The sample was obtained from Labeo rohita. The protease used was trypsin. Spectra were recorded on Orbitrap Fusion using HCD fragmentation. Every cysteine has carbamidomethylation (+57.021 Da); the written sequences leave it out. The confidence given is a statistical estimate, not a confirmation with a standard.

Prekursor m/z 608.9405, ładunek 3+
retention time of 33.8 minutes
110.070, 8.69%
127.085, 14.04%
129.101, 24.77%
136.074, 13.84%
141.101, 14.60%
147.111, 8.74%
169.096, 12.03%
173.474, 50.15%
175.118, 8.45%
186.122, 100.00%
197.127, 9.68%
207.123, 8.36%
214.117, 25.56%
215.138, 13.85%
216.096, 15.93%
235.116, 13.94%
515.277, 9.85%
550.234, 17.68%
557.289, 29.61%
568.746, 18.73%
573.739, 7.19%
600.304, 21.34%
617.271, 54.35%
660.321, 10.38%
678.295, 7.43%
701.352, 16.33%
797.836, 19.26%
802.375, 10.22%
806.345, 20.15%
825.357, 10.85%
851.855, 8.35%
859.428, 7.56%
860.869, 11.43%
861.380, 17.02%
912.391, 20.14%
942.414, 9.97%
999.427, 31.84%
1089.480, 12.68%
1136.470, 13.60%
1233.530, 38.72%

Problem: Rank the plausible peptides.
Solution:
- NVNTYPHSSFQSQCR (confidence 99%)

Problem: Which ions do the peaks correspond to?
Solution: 110.070 imm H | 136.074 imm Y | 175.118 y1 | 186.122 a2 | 207.123 int(PH-28) | 214.117 b2 | 216.096 int(NT) | 235.116 int(PH) | 550.234 y4 | 568.746 y9^2+ | 617.271 y10^2+ | 678.295 y5 | 797.836 y13-17^2+ | 806.345 y13^2+ | 825.357 y6 | 912.391 y7 | 999.427 y8 | 1136.470 y9 | 1233.530 y10

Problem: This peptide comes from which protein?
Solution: Collagen alpha-6(VI) chain (H4Q32_017381, A0ABQ8LZM1), residues 2209 to 2223.